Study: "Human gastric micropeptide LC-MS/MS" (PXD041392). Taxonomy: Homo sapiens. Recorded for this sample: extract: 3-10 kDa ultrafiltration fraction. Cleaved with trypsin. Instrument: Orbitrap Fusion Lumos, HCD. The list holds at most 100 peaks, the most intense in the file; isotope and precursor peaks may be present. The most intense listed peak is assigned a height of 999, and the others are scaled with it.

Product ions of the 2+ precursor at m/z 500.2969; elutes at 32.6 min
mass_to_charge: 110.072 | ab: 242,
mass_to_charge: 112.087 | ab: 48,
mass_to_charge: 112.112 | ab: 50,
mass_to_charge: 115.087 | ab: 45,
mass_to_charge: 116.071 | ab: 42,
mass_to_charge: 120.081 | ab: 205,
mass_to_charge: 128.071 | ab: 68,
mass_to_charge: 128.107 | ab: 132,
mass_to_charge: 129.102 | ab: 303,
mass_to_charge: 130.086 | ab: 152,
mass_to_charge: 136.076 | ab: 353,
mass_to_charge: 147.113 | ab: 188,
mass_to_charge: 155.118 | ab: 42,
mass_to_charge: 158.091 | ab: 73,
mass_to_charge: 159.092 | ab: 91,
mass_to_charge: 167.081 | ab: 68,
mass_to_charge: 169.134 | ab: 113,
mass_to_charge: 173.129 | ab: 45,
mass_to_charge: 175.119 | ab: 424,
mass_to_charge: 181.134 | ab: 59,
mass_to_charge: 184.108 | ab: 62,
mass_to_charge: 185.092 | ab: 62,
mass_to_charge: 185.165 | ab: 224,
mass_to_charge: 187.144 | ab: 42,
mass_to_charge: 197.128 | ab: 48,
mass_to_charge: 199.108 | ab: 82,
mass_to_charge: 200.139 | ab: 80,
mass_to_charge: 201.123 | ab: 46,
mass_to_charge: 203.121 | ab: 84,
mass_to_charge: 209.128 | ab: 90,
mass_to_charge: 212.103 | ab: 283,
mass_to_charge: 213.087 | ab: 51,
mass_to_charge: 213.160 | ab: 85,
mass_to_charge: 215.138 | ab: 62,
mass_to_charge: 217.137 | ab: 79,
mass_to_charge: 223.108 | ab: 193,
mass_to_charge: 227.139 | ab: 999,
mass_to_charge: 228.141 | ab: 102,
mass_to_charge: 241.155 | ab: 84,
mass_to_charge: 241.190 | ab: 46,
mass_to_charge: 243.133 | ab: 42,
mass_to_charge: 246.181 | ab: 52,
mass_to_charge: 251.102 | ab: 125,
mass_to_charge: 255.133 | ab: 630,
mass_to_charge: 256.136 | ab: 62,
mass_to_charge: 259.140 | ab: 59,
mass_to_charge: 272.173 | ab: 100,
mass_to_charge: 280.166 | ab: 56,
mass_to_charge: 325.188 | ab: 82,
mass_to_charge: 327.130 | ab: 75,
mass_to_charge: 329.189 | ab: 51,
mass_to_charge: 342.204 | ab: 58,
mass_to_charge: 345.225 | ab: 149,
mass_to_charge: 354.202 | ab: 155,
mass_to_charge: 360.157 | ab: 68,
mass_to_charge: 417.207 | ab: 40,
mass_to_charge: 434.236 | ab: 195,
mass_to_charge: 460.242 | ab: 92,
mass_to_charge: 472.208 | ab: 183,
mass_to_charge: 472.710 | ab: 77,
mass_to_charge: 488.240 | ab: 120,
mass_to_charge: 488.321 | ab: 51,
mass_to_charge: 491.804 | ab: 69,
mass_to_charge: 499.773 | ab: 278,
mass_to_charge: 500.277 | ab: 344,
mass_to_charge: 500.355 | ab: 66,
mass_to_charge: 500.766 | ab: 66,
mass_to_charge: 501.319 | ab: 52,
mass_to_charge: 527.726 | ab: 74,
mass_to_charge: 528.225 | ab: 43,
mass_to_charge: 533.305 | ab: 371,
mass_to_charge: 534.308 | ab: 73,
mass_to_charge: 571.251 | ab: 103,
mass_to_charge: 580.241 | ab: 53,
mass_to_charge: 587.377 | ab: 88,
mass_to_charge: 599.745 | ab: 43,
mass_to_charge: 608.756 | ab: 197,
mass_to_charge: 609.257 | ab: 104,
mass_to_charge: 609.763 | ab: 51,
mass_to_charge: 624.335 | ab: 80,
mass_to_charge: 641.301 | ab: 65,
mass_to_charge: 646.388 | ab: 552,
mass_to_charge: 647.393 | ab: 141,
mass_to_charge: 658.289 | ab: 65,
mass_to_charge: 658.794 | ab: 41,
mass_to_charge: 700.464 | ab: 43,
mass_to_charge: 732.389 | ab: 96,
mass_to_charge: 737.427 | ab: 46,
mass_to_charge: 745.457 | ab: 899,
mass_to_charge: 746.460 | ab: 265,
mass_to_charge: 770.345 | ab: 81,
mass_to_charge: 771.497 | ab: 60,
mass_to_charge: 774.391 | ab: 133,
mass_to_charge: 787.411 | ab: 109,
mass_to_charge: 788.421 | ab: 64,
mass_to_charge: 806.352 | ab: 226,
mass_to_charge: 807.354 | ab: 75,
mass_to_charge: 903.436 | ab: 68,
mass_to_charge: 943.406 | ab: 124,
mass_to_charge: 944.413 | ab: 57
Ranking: {"(+26.02)-EVVIVSATR": "90%"}
Calculated monoisotopic mass: 998.5760 Da; Precursor error: +3.2 ppm; Matched intensity: 39%; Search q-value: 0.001; Precursor neutral mass: 998.579 Da
Annotation: 227.139 a2, 745.457 y7, 255.133 b2, 646.388 y6, 175.119 y1, 533.305 y5, 746.460 y7 isotope, 434.236 y4, 354.202 b3, 647.393 y6 isotope, 228.141 a2 isotope, 534.308 y5 isotope, 158.091 y1-NH3, 128.071 a1, 256.136 b2 isotope, 259.140 y2-NH3, 329.189 y3-H2O, 112.087 R-NH3 immonium, 417.207 y4-NH3